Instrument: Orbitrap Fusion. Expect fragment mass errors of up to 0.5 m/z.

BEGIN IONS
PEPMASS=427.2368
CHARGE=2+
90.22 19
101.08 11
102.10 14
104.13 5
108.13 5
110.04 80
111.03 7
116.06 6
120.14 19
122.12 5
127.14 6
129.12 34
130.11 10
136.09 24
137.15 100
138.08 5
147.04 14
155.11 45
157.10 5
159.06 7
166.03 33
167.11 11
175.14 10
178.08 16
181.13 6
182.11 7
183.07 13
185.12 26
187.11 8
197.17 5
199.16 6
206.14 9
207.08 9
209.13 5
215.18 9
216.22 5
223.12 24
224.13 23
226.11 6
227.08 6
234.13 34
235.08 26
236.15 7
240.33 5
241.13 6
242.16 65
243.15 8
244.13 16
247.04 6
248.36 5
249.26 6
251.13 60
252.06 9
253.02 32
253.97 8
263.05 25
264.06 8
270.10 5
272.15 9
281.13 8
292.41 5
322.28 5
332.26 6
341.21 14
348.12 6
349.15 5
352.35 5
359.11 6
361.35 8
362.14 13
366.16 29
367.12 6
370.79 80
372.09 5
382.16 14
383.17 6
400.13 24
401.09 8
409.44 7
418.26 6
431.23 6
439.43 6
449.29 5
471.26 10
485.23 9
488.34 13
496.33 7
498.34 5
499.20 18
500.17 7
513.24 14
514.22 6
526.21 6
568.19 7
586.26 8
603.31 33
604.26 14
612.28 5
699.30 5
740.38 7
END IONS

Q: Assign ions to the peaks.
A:
155.11	y1 +K[Label:13C(6)15N(2)]
242.16	y2 +S
341.21	y3 +V
488.34	y4 +F
603.31	y5 +D
740.38	y6 +H
370.79	y6^2
251.13	b2 +LH
366.16	b3 +D
513.24	b4 +F
612.28	b5 +V
699.30	b6 +S
137.15	y1-H2O
471.26	y4-NH3
586.26	y5-NH3
348.12	b3-H2O
223.12	a2
485.23	a4
110.04	H immonium
120.14	F immonium
367.12	b3 isotope
514.22	b4 isotope
604.26	y5 isotope

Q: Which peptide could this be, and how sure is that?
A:
1. LHDFVSK[Label:13C(6)15N(2)]	0.99

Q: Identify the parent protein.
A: Rac GTPase-activating protein 1 (RACGAP1, Q9H0H5), residues 286 to 292.